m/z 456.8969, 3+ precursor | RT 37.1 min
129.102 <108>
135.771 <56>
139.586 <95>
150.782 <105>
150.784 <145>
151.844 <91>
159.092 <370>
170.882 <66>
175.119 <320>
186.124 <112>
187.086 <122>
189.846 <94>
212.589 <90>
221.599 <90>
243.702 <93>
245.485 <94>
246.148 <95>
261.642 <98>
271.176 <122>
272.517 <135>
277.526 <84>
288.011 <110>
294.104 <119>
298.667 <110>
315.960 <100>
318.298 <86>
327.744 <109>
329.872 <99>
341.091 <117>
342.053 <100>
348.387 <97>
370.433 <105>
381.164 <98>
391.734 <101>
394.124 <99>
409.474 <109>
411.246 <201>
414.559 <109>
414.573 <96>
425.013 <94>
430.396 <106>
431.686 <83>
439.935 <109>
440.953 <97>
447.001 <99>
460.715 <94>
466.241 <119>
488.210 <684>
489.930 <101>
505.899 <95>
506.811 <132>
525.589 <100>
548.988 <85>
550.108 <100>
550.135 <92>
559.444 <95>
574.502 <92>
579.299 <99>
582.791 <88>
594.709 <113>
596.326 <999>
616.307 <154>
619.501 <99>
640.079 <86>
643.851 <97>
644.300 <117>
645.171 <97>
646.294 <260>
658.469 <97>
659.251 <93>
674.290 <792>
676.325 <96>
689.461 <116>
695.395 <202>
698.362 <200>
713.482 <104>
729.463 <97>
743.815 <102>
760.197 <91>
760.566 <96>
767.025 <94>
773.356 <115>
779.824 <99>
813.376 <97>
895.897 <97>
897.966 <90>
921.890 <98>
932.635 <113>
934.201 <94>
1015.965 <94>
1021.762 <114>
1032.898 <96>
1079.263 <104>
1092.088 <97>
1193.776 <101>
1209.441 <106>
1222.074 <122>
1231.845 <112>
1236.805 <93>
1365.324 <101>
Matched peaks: 159.092 [immonium W] | 175.119 [y1] | 261.642 [y4-NH3++] | 298.667 [y5++] | 411.246 [y3] | 488.210 [b4] | 579.299 [y5-NH3] | 596.326 [y5] | 646.294 [a5] | 674.290 [b5] | 695.395 [y6] | 773.356 [b6]
Possible identities:
1. RDSEWVGQVHR (confidence 99%)
PTMs: none
Formula: C58H89N21O18
Calculated monoisotopic mass: 1367.6694 Da
Mass error: -0.4 ppm
Explained intensity: 32%
Cleavages seen: 5 of 10
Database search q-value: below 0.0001

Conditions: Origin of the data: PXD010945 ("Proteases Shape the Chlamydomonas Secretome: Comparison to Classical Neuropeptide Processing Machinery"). The biological source of the sample is Chlamydomonas reinhardtii. Experimental condition: material: soluble secretome of mating gametes; extract: SDS-PAGE gel slice, tryptic digest. The protein sample was treated with trypsin for digestion. Spectra were acquired on Orbitrap Fusion.